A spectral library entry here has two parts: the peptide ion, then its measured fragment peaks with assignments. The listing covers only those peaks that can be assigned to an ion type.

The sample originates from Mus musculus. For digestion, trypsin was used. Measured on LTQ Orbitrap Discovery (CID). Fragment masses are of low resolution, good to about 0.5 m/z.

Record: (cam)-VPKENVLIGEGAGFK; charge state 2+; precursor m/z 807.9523
351.02/4 = y3
479.34/9 = y5
511.38/4 = b4
665.29/39 = y7
666.29/11 = y7 M+1
681.32/8 = y13^2
724.32/10 = b6
730.10/100 = y14^2
778.32/16 = y8
837.34/4 = b7
891.35/38 = y9
892.39/7 = y9 M+1
950.50/20 = b8
951.40/5 = b8 M+1
990.51/9 = y10
991.40/4 = y10 M+1
1104.40/27 = y11
1105.40/6 = y11 M+1
1136.38/11 = b10
1137.55/4 = b10 M+1
1233.44/23 = y12
1234.54/10 = y12 M+1
1264.48/7 = b12
1361.39/13 = y13
How sure: 85%